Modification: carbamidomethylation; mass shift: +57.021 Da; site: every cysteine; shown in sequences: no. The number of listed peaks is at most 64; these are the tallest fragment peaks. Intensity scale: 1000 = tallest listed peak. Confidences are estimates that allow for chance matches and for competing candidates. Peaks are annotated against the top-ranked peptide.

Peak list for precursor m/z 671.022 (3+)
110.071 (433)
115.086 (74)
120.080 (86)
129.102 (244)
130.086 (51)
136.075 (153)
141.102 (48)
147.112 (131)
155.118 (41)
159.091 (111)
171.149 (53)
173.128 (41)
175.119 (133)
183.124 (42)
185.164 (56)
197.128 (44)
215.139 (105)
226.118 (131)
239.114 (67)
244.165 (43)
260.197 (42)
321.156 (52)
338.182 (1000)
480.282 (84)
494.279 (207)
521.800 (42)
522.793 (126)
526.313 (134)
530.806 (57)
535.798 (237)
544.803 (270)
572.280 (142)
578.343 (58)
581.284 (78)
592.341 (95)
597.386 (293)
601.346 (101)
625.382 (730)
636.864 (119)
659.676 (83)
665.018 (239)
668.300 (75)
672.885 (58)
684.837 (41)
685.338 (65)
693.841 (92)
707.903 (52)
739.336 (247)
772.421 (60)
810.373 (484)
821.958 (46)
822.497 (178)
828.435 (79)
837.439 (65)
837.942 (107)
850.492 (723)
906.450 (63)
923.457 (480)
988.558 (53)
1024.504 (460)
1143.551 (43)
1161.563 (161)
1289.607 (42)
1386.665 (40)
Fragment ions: 110.07 = imm H; 120.08 = imm F; 136.08 = imm Y; 175.12 = y1; 183.12 = b1; 197.13 = internal VP; 215.14 = internal TL; 226.12 = internal PQ; 239.11 = internal HT; 321.16 = y2-NH3; 338.18 = y2; 494.28 = b8++; 526.31 = b4; 535.80 = b9-H2O++; 544.80 = b9++; 572.28 = y10-H2O++; 581.28 = y10++; 592.34 = b10-H2O++; 597.39 = a5; 601.35 = b10++; 625.38 = b5; 636.86 = b11++; 665.02 = parent-H2O+++; 668.30 = y5; 684.84 = y12-H2O++; 685.34 = y12-H2O++ M+1; 693.84 = y12++; 739.34 = y6; 810.37 = y7; 822.50 = a7; 828.44 = b15-H2O++; 837.44 = b15++; 837.94 = b15++ M+1; 850.49 = b7; 906.45 = y16-NH3++; 923.46 = y8; 1024.50 = y9; 1143.55 = y10-H2O; 1161.56 = y10; 1386.67 = y12
Interpretation: [Delta:H(2)C(2)]-RVPFVPQHTLAANTDYR
Probability correct: 80%
Could also be: another sequence or form 20%

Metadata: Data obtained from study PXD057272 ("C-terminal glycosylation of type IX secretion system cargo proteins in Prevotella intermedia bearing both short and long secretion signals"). The sample originates from Prevotella intermedia ATCC 25611 = DSM 20706. Protein digestion was performed with trypsin. Instrument = Orbitrap Fusion Lumos.